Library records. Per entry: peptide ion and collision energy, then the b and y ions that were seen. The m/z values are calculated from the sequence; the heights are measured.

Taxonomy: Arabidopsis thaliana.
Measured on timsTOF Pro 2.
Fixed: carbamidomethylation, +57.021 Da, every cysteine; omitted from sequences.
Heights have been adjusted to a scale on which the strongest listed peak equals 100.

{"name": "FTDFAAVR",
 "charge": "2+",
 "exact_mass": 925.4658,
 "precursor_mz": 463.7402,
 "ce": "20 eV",
 "peakList": {"364.150": [50, "b3"], "416.262": [96, "y4"], "511.219": [46, "b4"], "563.330": [86, "y5"], "582.256": [94, "b5"], "678.357": [100, "y6"], "779.405": [68, "y7"]}}

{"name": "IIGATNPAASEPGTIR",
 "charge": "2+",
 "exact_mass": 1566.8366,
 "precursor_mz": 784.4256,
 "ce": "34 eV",
 "peakList": {"284.197": [20, "b3"], "355.234": [76, "b4"], "446.272": [66, "y4"], "456.282": [53, "b5"], "543.325": [85, "y5"], "570.325": [64, "b6"], "672.367": [38, "y6"], "738.414": [71, "b8"], "759.400": [53, "y7"], "830.437": [31, "y8"], "901.474": [69, "y9"], "998.527": [100, "y10"], "1025.526": [26, "b11"], "1112.569": [34, "y11"], "1213.617": [54, "y12"], "1284.654": [50, "y13"]}}

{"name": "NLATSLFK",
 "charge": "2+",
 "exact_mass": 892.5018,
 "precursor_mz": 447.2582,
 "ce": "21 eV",
 "peakList": {"400.219": [100, "b4"], "407.265": [49, "y3"], "494.297": [50, "y4"], "595.345": [39, "y5"], "666.382": [85, "y6"], "779.466": [46, "y7"]}}

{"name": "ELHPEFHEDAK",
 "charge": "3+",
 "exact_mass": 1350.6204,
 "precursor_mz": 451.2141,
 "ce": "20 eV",
 "peakList": {"445.711": [65, "b7 2+"], "462.219": [41, "y4"], "477.246": [33, "b4"], "486.725": [55, "y8 2+"], "555.254": [100, "y9 2+"], "567.746": [98, "b9 2+"], "599.278": [39, "y5"], "606.288": [61, "b5"], "746.347": [55, "y6"], "890.416": [38, "b7"], "972.442": [4, "y8"]}}

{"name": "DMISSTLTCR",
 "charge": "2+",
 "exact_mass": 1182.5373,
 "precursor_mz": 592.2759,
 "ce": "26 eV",
 "peakList": {"436.197": [79, "y3"], "650.329": [100, "y5"], "737.361": [55, "y6"], "824.393": [71, "y7"], "937.477": [36, "y8"], "1068.518": [40, "y9"]}}

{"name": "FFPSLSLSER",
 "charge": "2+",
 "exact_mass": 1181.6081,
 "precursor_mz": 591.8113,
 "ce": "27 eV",
 "peakList": {"504.278": [22, "y4"], "591.310": [72, "y5"], "592.313": [63, "b5"], "704.394": [79, "y6"], "791.426": [40, "y7"], "792.429": [100, "b7"], "879.461": [60, "b8"], "888.479": [83, "y8"], "1035.547": [58, "y9"]}}